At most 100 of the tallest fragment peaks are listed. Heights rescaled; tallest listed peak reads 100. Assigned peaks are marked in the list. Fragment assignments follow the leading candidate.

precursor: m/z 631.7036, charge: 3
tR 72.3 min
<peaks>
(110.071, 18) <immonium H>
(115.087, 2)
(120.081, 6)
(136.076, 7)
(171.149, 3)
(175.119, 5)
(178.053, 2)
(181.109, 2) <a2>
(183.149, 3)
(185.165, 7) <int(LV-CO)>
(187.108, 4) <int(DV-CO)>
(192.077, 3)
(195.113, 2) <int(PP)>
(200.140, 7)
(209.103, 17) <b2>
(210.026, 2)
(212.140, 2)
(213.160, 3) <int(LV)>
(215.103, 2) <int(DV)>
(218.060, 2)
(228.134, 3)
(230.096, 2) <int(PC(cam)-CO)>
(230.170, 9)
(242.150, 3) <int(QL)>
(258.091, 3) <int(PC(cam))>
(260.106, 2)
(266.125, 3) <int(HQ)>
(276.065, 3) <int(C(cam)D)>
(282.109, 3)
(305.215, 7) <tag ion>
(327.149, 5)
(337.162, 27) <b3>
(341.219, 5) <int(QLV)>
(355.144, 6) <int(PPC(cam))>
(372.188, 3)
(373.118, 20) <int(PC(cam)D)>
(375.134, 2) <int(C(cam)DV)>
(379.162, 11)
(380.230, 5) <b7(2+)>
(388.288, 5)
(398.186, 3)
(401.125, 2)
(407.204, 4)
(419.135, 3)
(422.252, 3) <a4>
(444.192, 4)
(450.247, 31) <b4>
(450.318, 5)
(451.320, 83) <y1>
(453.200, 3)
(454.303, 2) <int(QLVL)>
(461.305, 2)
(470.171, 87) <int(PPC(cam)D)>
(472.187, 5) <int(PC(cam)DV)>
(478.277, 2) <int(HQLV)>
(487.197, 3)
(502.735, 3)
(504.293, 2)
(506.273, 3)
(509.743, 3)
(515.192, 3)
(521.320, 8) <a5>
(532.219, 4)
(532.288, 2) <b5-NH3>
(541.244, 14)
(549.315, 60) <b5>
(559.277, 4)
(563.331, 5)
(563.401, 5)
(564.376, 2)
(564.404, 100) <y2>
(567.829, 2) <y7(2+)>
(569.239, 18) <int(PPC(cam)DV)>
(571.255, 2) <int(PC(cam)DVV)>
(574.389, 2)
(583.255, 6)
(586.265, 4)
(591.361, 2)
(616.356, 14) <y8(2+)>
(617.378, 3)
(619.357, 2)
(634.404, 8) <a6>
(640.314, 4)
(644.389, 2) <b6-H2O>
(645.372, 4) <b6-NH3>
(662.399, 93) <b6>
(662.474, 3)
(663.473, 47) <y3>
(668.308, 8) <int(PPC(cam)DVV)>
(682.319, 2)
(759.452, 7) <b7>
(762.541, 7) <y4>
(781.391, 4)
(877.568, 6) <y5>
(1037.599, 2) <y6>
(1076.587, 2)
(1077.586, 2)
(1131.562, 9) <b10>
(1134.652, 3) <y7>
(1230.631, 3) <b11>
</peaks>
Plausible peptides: {"AHQLVLPPC(cam)DVVIK(tmtpro)": "secure, 99%"}
Modifications: carbamidomethylation on C9 and a TMTpro tag on K14; Molecular formula: C80[13C]7H146N20[15N]2O22S; Precursor mass error: +0.6 ppm; Explained intensity: 79%; Backbone bonds with an ion: 12 of 13; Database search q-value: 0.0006; Measured neutral mass: 1892.089 Da

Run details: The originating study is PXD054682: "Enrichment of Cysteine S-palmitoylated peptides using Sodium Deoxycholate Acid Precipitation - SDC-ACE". Species listed for the study: Acyrthosiphon pisum and Mus musculus. The study introduces SDC-ACE, an enrichment method for S-palmitoylated peptides based on their co-precipitation with sodium deoxycholate under acidic conditions. It is applied to mouse brain, to six mouse tissues compared by TMTpro labelling, and to brains of diabetic db/db mice versus wild type. Protease used: trypsin. The fragments were produced by HCD.